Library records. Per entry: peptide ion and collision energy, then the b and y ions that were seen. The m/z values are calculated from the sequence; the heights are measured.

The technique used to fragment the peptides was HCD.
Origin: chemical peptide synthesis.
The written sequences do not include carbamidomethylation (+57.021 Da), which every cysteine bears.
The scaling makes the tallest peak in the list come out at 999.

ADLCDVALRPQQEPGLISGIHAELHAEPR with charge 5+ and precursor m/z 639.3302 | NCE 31
[
	175.119:432 (y1)
	187.071:272 (b2)
	272.172:999 (y2)
	300.155:324 (b3)
	401.214:213 (y3)
	410.551:34 (y11+++)
	439.562:142 (y12+++)
	461.741:73 (y8++)
	472.251:256 (y4)
	477.256:67 (y13+++)
	514.951:7 (y14+++)
	530.270:514 (y9++)
	566.309:412 (y16+++)
	575.213:29 (b5)
	586.812:72 (y10++)
	609.323:225 (y17+++)
	615.323:137 (y11++)
	658.839:234 (y12++)
	674.281:95 (b6)
	715.381:304 (y13++)
	722.394:87 (y6)
	727.047:71 (y20+++)
	748.862:16 (b13++)
	757.723:80 (b21+++)
	771.923:27 (y14++)
	781.402:71 (b22+++)
	797.388:6 (b14++)
	800.434:247 (y15++)
	816.775:112 (y22+++)
	840.454:370 (y23+++)
	848.960:460 (y16++)
	851.437:116 (y7)
	873.477:306 (y24+++)
	911.819:58 (y25+++)
	913.481:16 (y17++)
	922.474:240 (y8)
	974.491:58 (b27+++)
	1014.504:129 (b9)
	1059.533:200 (y9)
	1111.556:10 (b10)
	1172.617:11 (y10)
	1229.639:15 (y11)
	1239.615:10 (b11)
	1316.671:56 (y12)
	1599.860:13 (y15)
]

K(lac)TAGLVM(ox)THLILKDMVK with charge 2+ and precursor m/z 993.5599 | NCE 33
[
	147.113:86 (y1)
	302.171:12 (b2)
	373.208:11 (b3)
	430.230:999 (b4)
	543.314:103 (b5)
	722.407:98 (y12++)
	778.949:19 (y13++)
	920.507:48 (b16++)
	1443.806:837 (y12)
	1556.890:148 (y13)
]

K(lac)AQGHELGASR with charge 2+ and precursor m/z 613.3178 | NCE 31
[
	175.119:835 (y1)
	262.151:405 (y2)
	272.160:793 (b2)
	333.188:70 (y3)
	385.201:230 (y7++)
	390.210:709 (y4)
	400.219:400 (b3)
	413.712:32 (y8++)
	457.241:175 (b4)
	477.741:490 (y9++)
	482.746:101 (b9++)
	503.294:606 (y5)
	513.260:506 (y10++)
	594.299:140 (b5)
	632.336:599 (y6)
	723.342:255 (b6)
	769.395:645 (y7)
	826.417:999 (y8)
	836.426:288 (b7)
	954.475:921 (y9)
	964.485:118 (b9)
	1025.512:800 (y10)
	1051.517:45 (b10)
]

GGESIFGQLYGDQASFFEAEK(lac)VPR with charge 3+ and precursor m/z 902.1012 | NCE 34
[
	115.050:51 (b2)
	175.119:653 (y1)
	244.093:159 (b3)
	272.172:999 (y2)
	331.125:116 (b4)
	371.240:280 (y3)
	444.209:79 (b5)
	571.356:307 (y4)
	591.277:67 (b6)
	648.299:45 (b7)
	700.399:440 (y5)
	771.436:900 (y6)
	798.389:62 (y13++)
	889.441:62 (b9)
	900.479:691 (y7)
	1047.547:785 (y8)
	1052.505:85 (b10)
	1194.615:358 (y9)
	1281.647:354 (y10)
	1352.684:137 (y11)
]

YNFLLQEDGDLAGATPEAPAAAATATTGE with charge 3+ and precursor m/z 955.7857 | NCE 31
[
	148.060:563 (y1)
	205.082:865 (y2)
	278.114:902 (b2)
	306.130:657 (y3)
	407.177:121 (y4)
	425.182:999 (b3)
	538.266:244 (b4)
	579.262:67 (y6)
	650.299:85 (y7)
	651.350:382 (b5)
	779.409:242 (b6)
	863.411:326 (y10)
	908.451:272 (b7)
	1023.478:24 (b8)
	1195.527:296 (b10)
	1257.596:381 (y14)
	1358.643:130 (y15)
	1379.648:160 (b12)
	1436.669:146 (b13)
	1507.706:95 (b14)
]

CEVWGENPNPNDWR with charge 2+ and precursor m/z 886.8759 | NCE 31
[
	175.119:244 (y1)
	290.081:921 (b2)
	361.198:999 (y2)
	389.149:595 (b3)
	476.225:94 (y3)
	571.255:36 (y9++)
	575.228:23 (b4)
	590.268:28 (y4)
	632.250:67 (b5)
	687.321:272 (y5)
	742.339:76 (y12++)
	761.292:78 (b6)
	801.364:50 (y6)
	875.335:34 (b7)
	898.417:535 (y7)
	1012.460:197 (y8)
	1086.431:14 (b9)
	1141.502:83 (y9)
	1198.524:341 (y10)
	1384.603:127 (y11)
	1483.671:142 (y12)
]